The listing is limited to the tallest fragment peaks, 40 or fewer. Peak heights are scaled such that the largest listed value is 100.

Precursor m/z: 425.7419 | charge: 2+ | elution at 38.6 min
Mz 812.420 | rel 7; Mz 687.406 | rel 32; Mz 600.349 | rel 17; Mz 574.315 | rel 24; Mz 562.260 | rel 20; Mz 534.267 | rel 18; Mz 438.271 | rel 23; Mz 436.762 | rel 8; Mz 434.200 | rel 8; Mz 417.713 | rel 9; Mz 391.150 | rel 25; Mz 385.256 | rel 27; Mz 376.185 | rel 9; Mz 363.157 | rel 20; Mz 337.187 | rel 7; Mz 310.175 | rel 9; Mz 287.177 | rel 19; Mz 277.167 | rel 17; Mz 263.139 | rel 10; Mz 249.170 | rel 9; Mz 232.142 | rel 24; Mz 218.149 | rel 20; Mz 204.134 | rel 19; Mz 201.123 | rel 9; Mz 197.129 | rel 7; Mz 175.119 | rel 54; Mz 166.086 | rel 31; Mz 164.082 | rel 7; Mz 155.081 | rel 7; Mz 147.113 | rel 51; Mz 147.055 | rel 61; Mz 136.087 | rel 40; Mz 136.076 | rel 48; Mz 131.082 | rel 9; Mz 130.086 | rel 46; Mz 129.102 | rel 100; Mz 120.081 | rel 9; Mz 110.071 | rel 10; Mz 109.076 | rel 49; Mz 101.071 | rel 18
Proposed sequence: (+26)-HLAGEVAK
How sure: 80%
Precursor neutral mass: 849.469 Da
Peak identities: 129.102 is y1-18, 147.113 is y1, 130.086 is y1-17, 136.087 is a1, 687.406 is y7, 574.315 is y6, 218.149 is y2, 534.267 is b5, 277.167 is b2, 110.071 is imm H, 249.170 is a2, 201.123 is y2-17, 164.082 is b1

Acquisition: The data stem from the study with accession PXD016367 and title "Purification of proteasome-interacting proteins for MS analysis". The origin of the sample is Homo sapiens. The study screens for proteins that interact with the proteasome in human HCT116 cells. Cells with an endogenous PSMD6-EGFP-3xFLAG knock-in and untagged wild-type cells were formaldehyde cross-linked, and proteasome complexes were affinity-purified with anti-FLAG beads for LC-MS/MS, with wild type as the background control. Protein digestion was performed with trypsin. Instrument used: Q Exactive. Fragmentation used: HCD.